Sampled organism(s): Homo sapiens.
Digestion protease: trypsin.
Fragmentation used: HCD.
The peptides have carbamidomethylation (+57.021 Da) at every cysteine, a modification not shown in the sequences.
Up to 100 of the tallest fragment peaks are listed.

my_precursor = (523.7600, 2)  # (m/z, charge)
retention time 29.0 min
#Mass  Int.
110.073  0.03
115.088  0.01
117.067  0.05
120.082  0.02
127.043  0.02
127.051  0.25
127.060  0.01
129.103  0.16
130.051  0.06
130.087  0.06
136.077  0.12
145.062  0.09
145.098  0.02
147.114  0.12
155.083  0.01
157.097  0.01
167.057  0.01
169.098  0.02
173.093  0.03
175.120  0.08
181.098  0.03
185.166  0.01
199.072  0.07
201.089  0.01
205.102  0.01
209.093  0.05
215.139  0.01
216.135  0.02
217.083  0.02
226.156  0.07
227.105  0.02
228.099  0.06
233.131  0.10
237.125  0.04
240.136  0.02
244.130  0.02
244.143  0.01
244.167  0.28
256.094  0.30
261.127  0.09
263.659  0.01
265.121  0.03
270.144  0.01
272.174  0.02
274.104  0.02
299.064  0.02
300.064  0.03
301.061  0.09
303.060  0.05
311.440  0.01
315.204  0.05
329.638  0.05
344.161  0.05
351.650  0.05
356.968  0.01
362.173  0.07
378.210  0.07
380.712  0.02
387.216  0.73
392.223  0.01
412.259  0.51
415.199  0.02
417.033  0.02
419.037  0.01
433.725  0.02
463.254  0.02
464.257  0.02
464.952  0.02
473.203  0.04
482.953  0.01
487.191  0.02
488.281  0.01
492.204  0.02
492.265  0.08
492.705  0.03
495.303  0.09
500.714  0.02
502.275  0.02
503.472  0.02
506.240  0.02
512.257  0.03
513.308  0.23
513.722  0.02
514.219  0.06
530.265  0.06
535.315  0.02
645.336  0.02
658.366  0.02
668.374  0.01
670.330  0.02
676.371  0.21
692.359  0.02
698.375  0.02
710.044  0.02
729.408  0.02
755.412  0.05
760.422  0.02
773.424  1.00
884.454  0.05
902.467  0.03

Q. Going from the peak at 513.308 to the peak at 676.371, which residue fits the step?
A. Here the gap is 163.063, a match for tyrosine (Y) with its residue mass of 163.063.

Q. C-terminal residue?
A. Lysine [K].

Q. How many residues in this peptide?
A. Its length is 10 residues.

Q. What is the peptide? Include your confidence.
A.
1. GSEPYTPAPK	90%

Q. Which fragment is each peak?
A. y1 +K = 147.114; y2 +P = 244.167; y3 +A = 315.204; y4 +P = 412.259; y5 +T = 513.308; y6 +Y = 676.371; y7 +P = 773.424; y7++ = 387.216; y8 +E = 902.467; b2 +GS = 145.062; b3 +E = 274.104; y1-H2O = 129.103; y1-NH3 = 130.087; y2-H2O = 226.156; y6-H2O = 658.366; y7-H2O = 755.412; y7-H2O++ = 378.210; y8-H2O = 884.454; b2-H2O = 127.051; b3-H2O = 256.094; a2 = 117.067; int(PA) = 169.098; int(SE-H2O) = 199.072; int(EP-H2O) = 209.093; int(SE) = 217.083; int(EP) = 227.105; int(PY-CO) = 233.131; int(YT-CO) = 237.125; int(PY) = 261.127; int(YT) = 265.121; int(TPA) = 270.144; int(PYT-H2O) = 344.161; int(PYT) = 362.173; int(PYTPA) = 530.265; immonium Y = 136.077

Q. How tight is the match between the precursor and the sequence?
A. The calculated m/z comes out at 523.7613, for an error of -2.5 ppm.

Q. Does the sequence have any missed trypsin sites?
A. None.

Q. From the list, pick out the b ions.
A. b2 and b3.

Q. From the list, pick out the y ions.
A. y1, y2, y3, y4, y5, y6, y7 and y8.